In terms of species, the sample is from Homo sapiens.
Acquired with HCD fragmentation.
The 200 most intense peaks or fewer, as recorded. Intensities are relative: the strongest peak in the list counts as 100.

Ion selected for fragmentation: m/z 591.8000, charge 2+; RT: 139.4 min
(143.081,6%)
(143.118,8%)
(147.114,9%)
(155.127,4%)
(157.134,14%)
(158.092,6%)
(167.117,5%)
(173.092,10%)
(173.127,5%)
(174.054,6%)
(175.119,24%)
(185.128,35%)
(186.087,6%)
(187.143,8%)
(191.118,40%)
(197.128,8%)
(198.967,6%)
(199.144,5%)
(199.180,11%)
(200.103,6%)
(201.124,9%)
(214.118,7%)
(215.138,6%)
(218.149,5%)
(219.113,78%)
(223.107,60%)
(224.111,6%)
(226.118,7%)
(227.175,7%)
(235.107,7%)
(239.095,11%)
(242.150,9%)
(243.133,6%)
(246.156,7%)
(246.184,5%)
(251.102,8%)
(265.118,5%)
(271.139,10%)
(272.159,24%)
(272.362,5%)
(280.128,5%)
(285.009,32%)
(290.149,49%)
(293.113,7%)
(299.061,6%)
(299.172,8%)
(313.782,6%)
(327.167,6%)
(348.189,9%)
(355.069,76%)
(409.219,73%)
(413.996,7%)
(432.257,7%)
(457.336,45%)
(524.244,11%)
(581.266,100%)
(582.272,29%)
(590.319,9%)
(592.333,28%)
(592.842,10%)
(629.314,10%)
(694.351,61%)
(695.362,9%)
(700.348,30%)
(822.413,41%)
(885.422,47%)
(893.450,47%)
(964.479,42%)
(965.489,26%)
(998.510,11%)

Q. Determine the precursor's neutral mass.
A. (m/z − 1.00728) × 2 = 1181.585 Da.

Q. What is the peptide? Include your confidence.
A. FAAAQIGN(deam)SFR, probability 0.99

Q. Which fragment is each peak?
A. 143.081 is int AA, 158.092 is y1-NH3, 175.119 is y1, 191.118 is a2, 200.103 is int AQ, 214.118 is int AAA, 219.113 is b2, 235.107 is int SF, 242.150 is int QI, 271.139 is int AAQ, 290.149 is b3, 299.172 is int QIG, 409.219 is y3, 524.244 is y4, 581.266 is y5, 582.272 is y5 M+1, 694.351 is y6, 822.413 is y7, 893.450 is y8, 964.479 is y9, 965.489 is y9 M+1

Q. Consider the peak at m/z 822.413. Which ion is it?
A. mz=822.413; ion=y7; description=the last 7 residues (QIGNSFR), charge 1+

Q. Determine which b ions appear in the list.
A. b2 and b3.

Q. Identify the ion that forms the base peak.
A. The annotation at m/z 581.266 is y5, which stands for the last 5 residues (GNSFR), charge 1+.